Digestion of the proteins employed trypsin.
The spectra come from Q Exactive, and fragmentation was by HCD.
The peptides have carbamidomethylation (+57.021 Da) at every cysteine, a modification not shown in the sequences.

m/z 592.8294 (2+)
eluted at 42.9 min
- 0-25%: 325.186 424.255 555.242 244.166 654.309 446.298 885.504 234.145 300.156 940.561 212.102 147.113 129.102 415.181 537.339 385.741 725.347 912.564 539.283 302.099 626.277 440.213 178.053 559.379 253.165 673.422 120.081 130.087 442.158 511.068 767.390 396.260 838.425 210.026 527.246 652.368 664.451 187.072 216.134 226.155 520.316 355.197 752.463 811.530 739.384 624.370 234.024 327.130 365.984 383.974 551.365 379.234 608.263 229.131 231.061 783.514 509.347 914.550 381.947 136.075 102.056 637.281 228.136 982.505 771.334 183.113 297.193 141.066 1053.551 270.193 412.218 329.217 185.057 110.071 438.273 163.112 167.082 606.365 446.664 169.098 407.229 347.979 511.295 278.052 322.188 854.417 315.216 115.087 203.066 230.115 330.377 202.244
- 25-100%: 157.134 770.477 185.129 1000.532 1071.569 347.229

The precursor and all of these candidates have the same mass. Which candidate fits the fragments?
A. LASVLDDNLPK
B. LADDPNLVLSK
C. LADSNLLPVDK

Answer B: LADDPNLVLSK.

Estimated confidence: very strong, 99%
Interpreted peaks: y1+ at 147.113 | y2+ at 234.145 | y3+ at 347.229 | y4+ at 446.298 | y5+ at 559.379 | y6+ at 673.422 | y7+ at 770.477 | y7++ at 385.741 | y8+ at 885.504 | y9+ at 1000.532 | y10+ at 1071.569 | b2+ at 185.129 | b3+ at 300.156 | b4+ at 415.181 | b6+ at 626.277 | b8+ at 838.425 | y1-H2O+ at 129.102 | y1-NH3+ at 130.087 | y2-H2O+ at 216.134 | y3-H2O+ at 329.217 | y7-H2O+ at 752.463 | y10-H2O+ at 1053.551 | b6-H2O+ at 608.263 | a2+ at 157.134 | internal AD at 187.072 | internal DD-CO at 203.066 | internal PN at 212.102 | internal NL at 228.136 | internal DD at 231.061 | internal ADD at 302.099 | internal PNL at 325.186 | internal DPN at 327.130 | internal PNLV at 424.255 | internal DPNL at 440.213 | internal DDPN at 442.158 | internal PNLVL at 537.339 | internal PNLVLS at 624.370